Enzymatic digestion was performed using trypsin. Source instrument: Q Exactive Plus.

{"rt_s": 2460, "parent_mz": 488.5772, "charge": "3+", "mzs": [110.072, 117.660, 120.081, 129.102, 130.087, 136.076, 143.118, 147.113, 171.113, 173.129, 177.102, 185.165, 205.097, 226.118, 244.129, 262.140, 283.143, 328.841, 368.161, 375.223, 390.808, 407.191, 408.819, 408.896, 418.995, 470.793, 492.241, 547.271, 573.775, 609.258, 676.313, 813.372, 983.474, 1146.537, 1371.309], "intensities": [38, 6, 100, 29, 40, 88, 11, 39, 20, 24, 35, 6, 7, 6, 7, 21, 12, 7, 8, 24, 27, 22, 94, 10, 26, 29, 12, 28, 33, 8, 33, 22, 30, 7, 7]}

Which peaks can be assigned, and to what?
147.113	y1 +K
262.140	y2 +D
375.223	y3 +L
547.271	y5 +GD
676.313	y6 +E
813.372	y7 +H
407.191	y7^2+
983.474	y9 +GL
492.241	y9^2+
1146.537	y10 +Y
573.775	y10^2+
171.113	b2 +LG
129.102	y1-H2O
130.087	y1-NH3
244.129	y2-H2O
143.118	a2
177.102	internal GF-CO
205.097	internal GF
368.161	internal GFY
110.072	imm(H)
120.081	imm(F)
136.076	imm(Y)

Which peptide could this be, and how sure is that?
* LGFYGLHEGDLDK, probability 0.99

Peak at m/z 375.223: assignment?
Assignment for m/z 375.223: y3, i.e. the last 3 residues (LDK), charge 1+.

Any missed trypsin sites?
There are none.

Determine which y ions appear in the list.
y1, y2, y3, y5, y6, y7, y9 and y10.